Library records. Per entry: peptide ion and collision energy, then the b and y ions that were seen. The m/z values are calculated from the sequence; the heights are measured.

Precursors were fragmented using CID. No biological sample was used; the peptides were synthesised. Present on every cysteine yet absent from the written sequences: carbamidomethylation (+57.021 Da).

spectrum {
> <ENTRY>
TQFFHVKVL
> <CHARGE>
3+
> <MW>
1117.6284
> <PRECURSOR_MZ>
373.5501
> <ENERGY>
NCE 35
peak_mz & INTENSITY % & annotation \\
132.102 & 2 & y1 \\
180.136 & 1 & y3^2+ \\
230.114 & 20 & b2 \\
231.170 & 4 & y2 \\
298.200 & 7 & y5^2+ \\
331.158 & 4 & b5^2+ \\
359.265 & 4 & y3 \\
371.734 & 1 & y6^2+ \\
377.182 & 1 & b3 \\
380.692 & 1 & b6^2+ \\
445.268 & 100 & y7^2+ \\
458.334 & 7 & y4 \\
494.274 & 4 & b8^2+ \\
509.298 & 27 & y8^2+ \\
524.250 & 1 & b4 \\
595.393 & 4 & y5 \\
661.309 & 1 & b5 \\
742.461 & 1 & y6 \\
760.378 & 1 & b6 \\
888.473 & 1 & b7 \\
889.529 & 1 & y7 \\
}

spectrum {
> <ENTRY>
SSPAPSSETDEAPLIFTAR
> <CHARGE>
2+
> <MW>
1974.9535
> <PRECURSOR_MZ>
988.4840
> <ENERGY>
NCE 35
peak_mz & INTENSITY % & annotation \\
343.161 & 2 & b4 \\
347.204 & 2 & y3 \\
440.214 & 1 & b5 \\
494.272 & 11 & y4 \\
509.290 & 1 & y9^2+ \\
527.246 & 1 & b6 \\
607.356 & 3 & y5 \\
614.278 & 1 & b7 \\
617.327 & 2 & y11^2+ \\
681.849 & 1 & y12^2+ \\
720.440 & 1 & y6 \\
725.365 & 1 & y13^2+ \\
743.321 & 2 & b8 \\
768.881 & 1 & y14^2+ \\
817.407 & 100 & y15^2+ \\
817.493 & 100 & y7 \\
844.368 & 1 & b9 \\
852.926 & 1 & y16^2+ \\
888.530 & 10 & y8 \\
901.452 & 87 & y17^2+ \\
944.968 & 2 & y18^2+ \\
959.395 & 3 & b10 \\
1017.573 & 7 & y9 \\
1088.438 & 3 & b11 \\
1132.600 & 6 & y10 \\
1159.475 & 7 & b12 \\
1233.647 & 10 & y11 \\
1256.528 & 1 & b13 \\
1362.690 & 4 & y12 \\
1369.612 & 1 & b14 \\
1449.722 & 3 & y13 \\
1482.696 & 6 & b15 \\
1536.754 & 2 & y14 \\
1629.764 & 2 & b16 \\
1633.807 & 16 & y15 \\
1704.844 & 1 & y16 \\
1730.812 & 1 & b17 \\
1801.849 & 1 & b18 \\
1801.897 & 1 & y17 \\
}

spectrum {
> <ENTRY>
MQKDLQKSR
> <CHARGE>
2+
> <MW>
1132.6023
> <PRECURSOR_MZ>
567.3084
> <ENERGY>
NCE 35
peak_mz & INTENSITY % & annotation \\
175.119 & 10 & y1 \\
252.118 & 2 & b4^2+ \\
260.106 & 29 & b2 \\
262.151 & 23 & y2 \\
308.660 & 2 & b5^2+ \\
316.198 & 6 & y5^2+ \\
373.711 & 7 & y6^2+ \\
388.201 & 5 & b3 \\
390.246 & 24 & y3 \\
437.759 & 87 & y7^2+ \\
480.253 & 12 & b8^2+ \\
501.788 & 40 & y8^2+ \\
503.228 & 51 & b4 \\
518.305 & 48 & y4 \\
616.312 & 18 & b5 \\
631.389 & 56 & y5 \\
744.371 & 16 & b6 \\
746.416 & 96 & y6 \\
872.466 & 12 & b7 \\
874.510 & 100 & y7 \\
959.498 & 11 & b8 \\
1002.569 & 8 & y8 \\
}

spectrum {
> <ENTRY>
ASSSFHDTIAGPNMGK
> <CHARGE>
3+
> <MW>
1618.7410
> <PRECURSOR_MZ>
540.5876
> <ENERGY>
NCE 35
peak_mz & INTENSITY % & annotation \\
159.076 & 1 & b2 \\
168.091 & 1 & y3^2+ \\
204.134 & 2 & y2 \\
225.112 & 1 & y4^2+ \\
246.108 & 1 & b3 \\
273.639 & 16 & y5^2+ \\
302.150 & 11 & y6^2+ \\
309.138 & 1 & b6^2+ \\
333.140 & 1 & b4 \\
335.175 & 3 & y3 \\
337.668 & 42 & y7^2+ \\
366.651 & 1 & b7^2+ \\
394.210 & 6 & y8^2+ \\
417.175 & 3 & b8^2+ \\
444.734 & 1 & y9^2+ \\
449.218 & 5 & y4 \\
473.717 & 40 & b9^2+ \\
480.209 & 2 & b5 \\
502.247 & 4 & y10^2+ \\
509.235 & 57 & b10^2+ \\
537.746 & 1 & b11^2+ \\
546.270 & 29 & y5 \\
570.777 & 1 & y11^2+ \\
586.273 & 2 & b12^2+ \\
603.292 & 72 & y6 \\
617.268 & 2 & b6 \\
643.294 & 5 & b13^2+ \\
644.311 & 10 & y12^2+ \\
674.329 & 100 & y7 \\
687.827 & 12 & y13^2+ \\
708.814 & 5 & b14^2+ \\
731.343 & 86 & y14^2+ \\
732.295 & 22 & b7 \\
737.325 & 2 & b15^2+ \\
774.859 & 9 & y15^2+ \\
787.413 & 3 & y8 \\
833.342 & 8 & b8 \\
888.461 & 1 & y9 \\
946.427 & 18 & b9 \\
1003.488 & 1 & y10 \\
1017.464 & 4 & b10 \\
1074.485 & 2 & b11 \\
}

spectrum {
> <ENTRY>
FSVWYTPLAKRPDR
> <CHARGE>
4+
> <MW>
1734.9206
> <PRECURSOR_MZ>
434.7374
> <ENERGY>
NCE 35
peak_mz & INTENSITY % & annotation \\
145.577 & 1 & y2^2+ \\
175.119 & 4 & y1 \\
224.470 & 1 & y5^3+ \\
235.108 & 18 & b2 \\
248.149 & 1 & y6^3+ \\
272.154 & 1 & y4^2+ \\
290.146 & 1 & y2 \\
318.194 & 33 & y8^3+ \\
334.176 & 2 & b3 \\
336.201 & 1 & y5^2+ \\
351.877 & 7 & y9^3+ \\
371.720 & 7 & y6^2+ \\
387.199 & 1 & y3 \\
406.231 & 22 & y10^3+ \\
450.584 & 1 & b11^3+ \\
468.258 & 100 & y11^3+ \\
476.788 & 57 & y8^2+ \\
482.935 & 1 & b12^3+ \\
520.255 & 4 & b4 \\
521.277 & 5 & b13^3+ \\
527.312 & 19 & y9^2+ \\
530.291 & 40 & y13^3+ \\
543.300 & 1 & y4 \\
597.321 & 1 & b10^2+ \\
608.844 & 19 & y10^2+ \\
671.395 & 1 & y5 \\
675.372 & 1 & b11^2+ \\
683.319 & 7 & b5 \\
701.883 & 6 & y11^2+ \\
723.898 & 1 & b12^2+ \\
742.432 & 1 & y6 \\
751.417 & 1 & y12^2+ \\
781.412 & 1 & b13^2+ \\
784.366 & 1 & b6 \\
881.419 & 1 & b7 \\
994.503 & 1 & b8 \\
}

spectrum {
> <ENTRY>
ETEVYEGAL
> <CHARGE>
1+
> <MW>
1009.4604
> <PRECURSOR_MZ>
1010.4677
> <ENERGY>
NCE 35
peak_mz & INTENSITY % & annotation \\
360.140 & 1 & b3 \\
389.203 & 3 & y4 \\
459.209 & 4 & b4 \\
552.266 & 22 & y5 \\
622.272 & 12 & b5 \\
651.335 & 6 & y6 \\
751.314 & 23 & b6 \\
780.377 & 7 & y7 \\
808.336 & 15 & b7 \\
879.373 & 100 & b8 \\
881.425 & 1 & y8 \\
}

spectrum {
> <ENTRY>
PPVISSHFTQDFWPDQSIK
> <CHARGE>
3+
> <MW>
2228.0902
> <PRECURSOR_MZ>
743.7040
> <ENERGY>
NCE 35
peak_mz & INTENSITY % & annotation \\
238.147 & 2 & y4^2+ \\
260.197 & 3 & y2 \\
294.181 & 3 & b3 \\
344.187 & 4 & y6^2+ \\
347.229 & 3 & y3 \\
359.698 & 7 & b7^2+ \\
407.265 & 4 & b4 \\
433.232 & 6 & b8^2+ \\
437.227 & 4 & y7^2+ \\
475.287 & 14 & y4 \\
483.756 & 12 & b9^2+ \\
494.297 & 2 & b5 \\
547.785 & 14 & b10^2+ \\
568.275 & 3 & y9^2+ \\
581.329 & 3 & b6 \\
590.314 & 6 & y5 \\
605.299 & 75 & b11^2+ \\
632.304 & 3 & y10^2+ \\
678.833 & 39 & b12^2+ \\
682.828 & 3 & y11^2+ \\
687.367 & 100 & y6 \\
718.388 & 16 & b7 \\
756.362 & 3 & y12^2+ \\
771.872 & 39 & b13^2+ \\
820.399 & 2 & b14^2+ \\
865.457 & 12 & b8 \\
868.407 & 6 & y14^2+ \\
873.446 & 35 & y7 \\
877.912 & 8 & b15^2+ \\
941.942 & 7 & b16^2+ \\
966.504 & 10 & b9 \\
968.465 & 10 & y16^2+ \\
985.458 & 6 & b17^2+ \\
1018.000 & 8 & y17^2+ \\
1020.515 & 23 & y8 \\
1042.000 & 5 & b18^2+ \\
1066.526 & 13 & y18^2+ \\
1094.563 & 3 & b10 \\
1135.542 & 16 & y9 \\
1209.590 & 4 & b11 \\
1263.600 & 4 & y10 \\
1356.658 & 5 & b12 \\
1364.648 & 5 & y11 \\
1542.738 & 2 & b13 \\
}

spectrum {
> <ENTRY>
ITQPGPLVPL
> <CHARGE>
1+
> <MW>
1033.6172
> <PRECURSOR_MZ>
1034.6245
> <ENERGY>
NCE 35
peak_mz & INTENSITY % & annotation \\
328.223 & 1 & y3 \\
440.250 & 1 & b4 \\
441.307 & 1 & y4 \\
497.272 & 1 & b5 \\
538.360 & 1 & y5 \\
594.325 & 1 & b6 \\
595.381 & 1 & y6 \\
692.434 & 30 & y7 \\
707.409 & 3 & b7 \\
806.477 & 100 & b8 \\
820.493 & 4 & y8 \\
903.530 & 2 & b9 \\
921.540 & 1 & y9 \\
}

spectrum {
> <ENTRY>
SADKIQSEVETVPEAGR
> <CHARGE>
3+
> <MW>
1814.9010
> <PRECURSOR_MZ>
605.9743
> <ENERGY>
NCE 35
peak_mz & INTENSITY % & annotation \\
201.603 & 1 & b4^2+ \\
216.614 & 1 & y4^2+ \\
232.140 & 1 & y2 \\
258.145 & 1 & b5^2+ \\
265.140 & 5 & y5^2+ \\
274.103 & 1 & b3 \\
303.178 & 1 & y3 \\
314.674 & 1 & y6^2+ \\
365.198 & 1 & y7^2+ \\
365.690 & 1 & b7^2+ \\
402.198 & 3 & b4 \\
429.719 & 1 & y8^2+ \\
430.211 & 2 & b8^2+ \\
432.220 & 1 & y4 \\
479.746 & 5 & b9^2+ \\
515.282 & 2 & b5 \\
529.273 & 100 & y5 \\
543.775 & 1 & y10^2+ \\
544.267 & 5 & b10^2+ \\
587.291 & 3 & y11^2+ \\
594.791 & 10 & b11^2+ \\
628.341 & 4 & y6 \\
643.341 & 4 & b6 \\
644.325 & 65 & b12^2+ \\
651.320 & 1 & y12^2+ \\
692.851 & 1 & b13^2+ \\
729.389 & 5 & y7 \\
730.373 & 2 & b7 \\
757.373 & 1 & b14^2+ \\
771.910 & 1 & y14^2+ \\
792.891 & 1 & b15^2+ \\
821.402 & 1 & b16^2+ \\
829.423 & 1 & y15^2+ \\
858.432 & 3 & y8 \\
859.416 & 4 & b8 \\
957.500 & 1 & y9 \\
958.484 & 3 & b9 \\
1087.527 & 2 & b10 \\
1188.574 & 1 & b11 \\
1287.643 & 3 & b12 \\
}

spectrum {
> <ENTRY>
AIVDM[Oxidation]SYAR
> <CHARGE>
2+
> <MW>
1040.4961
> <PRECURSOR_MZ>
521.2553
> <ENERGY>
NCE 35
peak_mz & INTENSITY % & annotation \\
175.119 & 4 & y1 \\
185.128 & 21 & b2 \\
246.156 & 6 & y2 \\
284.197 & 11 & b3 \\
322.147 & 1 & y5^2+ \\
379.661 & 1 & y6^2+ \\
399.224 & 6 & b4 \\
409.219 & 5 & y3 \\
429.195 & 100 & y7^2+ \\
485.737 & 4 & y8^2+ \\
496.251 & 11 & y4 \\
546.259 & 5 & b5 \\
633.291 & 3 & b6 \\
643.287 & 11 & y5 \\
758.314 & 49 & y6 \\
796.355 & 4 & b7 \\
857.382 & 95 & y7 \\
867.392 & 8 & b8 \\
970.466 & 1 & y8 \\
}

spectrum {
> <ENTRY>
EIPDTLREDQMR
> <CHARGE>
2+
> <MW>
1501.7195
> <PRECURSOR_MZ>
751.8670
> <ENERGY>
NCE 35
peak_mz & INTENSITY % & annotation \\
243.134 & 1 & b2 \\
306.159 & 10 & y2 \\
340.187 & 21 & b3 \\
413.227 & 3 & b7^2+ \\
417.698 & 1 & y6^2+ \\
434.218 & 1 & y3 \\
455.214 & 26 & b4 \\
474.240 & 5 & y7^2+ \\
477.748 & 1 & b8^2+ \\
524.764 & 4 & y8^2+ \\
535.262 & 3 & b9^2+ \\
549.245 & 4 & y4 \\
556.261 & 100 & b5 \\
582.277 & 6 & y9^2+ \\
599.291 & 2 & b10^2+ \\
630.804 & 1 & y10^2+ \\
664.811 & 13 & b11^2+ \\
669.345 & 82 & b6 \\
678.288 & 7 & y5 \\
834.389 & 16 & y6 \\
947.473 & 17 & y7 \\
954.489 & 4 & b8 \\
1048.520 & 3 & y8 \\
1197.575 & 1 & b10 \\
1328.615 & 8 & b11 \\
}

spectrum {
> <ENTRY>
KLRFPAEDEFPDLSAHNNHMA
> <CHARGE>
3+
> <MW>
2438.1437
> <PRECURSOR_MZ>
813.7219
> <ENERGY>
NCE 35
peak_mz & INTENSITY % & annotation \\
242.186 & 2 & b2 \\
273.182 & 1 & b4^2+ \\
357.227 & 10 & b6^2+ \\
358.154 & 10 & y3 \\
362.153 & 1 & y6^2+ \\
398.287 & 14 & b3 \\
441.188 & 12 & y8^2+ \\
472.197 & 16 & y4 \\
479.261 & 21 & b8^2+ \\
497.730 & 14 & y9^2+ \\
543.783 & 31 & b9^2+ \\
545.356 & 16 & b4 \\
555.243 & 17 & y10^2+ \\
586.240 & 19 & y5 \\
603.770 & 69 & y11^2+ \\
617.317 & 100 & b10^2+ \\
642.409 & 16 & b5 \\
665.843 & 17 & b11^2+ \\
677.304 & 59 & y12^2+ \\
713.446 & 41 & b6 \\
723.299 & 59 & y6 \\
723.357 & 59 & b12^2+ \\
741.825 & 38 & y13^2+ \\
779.899 & 57 & b13^2+ \\
794.336 & 53 & y7 \\
799.339 & 29 & y14^2+ \\
823.415 & 7 & b14^2+ \\
842.488 & 21 & b7 \\
858.933 & 21 & b15^2+ \\
881.368 & 30 & y8 \\
899.378 & 7 & y16^2+ \\
927.463 & 32 & b16^2+ \\
947.905 & 6 & y17^2+ \\
957.515 & 29 & b8 \\
984.484 & 18 & b17^2+ \\
994.452 & 32 & y9 \\
1021.439 & 12 & y18^2+ \\
1041.506 & 64 & b18^2+ \\
1086.558 & 51 & b9 \\
1099.490 & 33 & y19^2+ \\
1110.035 & 45 & b19^2+ \\
1156.032 & 26 & y20^2+ \\
1175.555 & 1 & b20^2+ \\
1206.532 & 67 & y11 \\
1233.626 & 64 & b10 \\
1330.679 & 3 & b11 \\
1353.600 & 12 & y12 \\
1445.706 & 7 & b12 \\
1558.790 & 1 & b13 \\
1597.670 & 1 & y14 \\
1716.859 & 1 & b15 \\
}

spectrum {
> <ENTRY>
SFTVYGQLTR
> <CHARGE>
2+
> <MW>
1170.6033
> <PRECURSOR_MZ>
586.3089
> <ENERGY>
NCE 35
peak_mz & INTENSITY % & annotation \\
175.119 & 3 & y1 \\
235.108 & 12 & b2 \\
276.167 & 20 & y2 \\
336.155 & 12 & b3 \\
369.201 & 2 & y6^2+ \\
389.251 & 15 & y3 \\
418.735 & 1 & y7^2+ \\
435.224 & 19 & b4 \\
469.259 & 23 & y8^2+ \\
517.309 & 10 & y4 \\
542.793 & 1 & y9^2+ \\
574.331 & 59 & y5 \\
598.287 & 7 & b5 \\
655.309 & 5 & b6 \\
737.394 & 100 & y6 \\
783.367 & 6 & b7 \\
836.462 & 22 & y7 \\
896.451 & 18 & b8 \\
937.510 & 39 & y8 \\
997.499 & 11 & b9 \\
}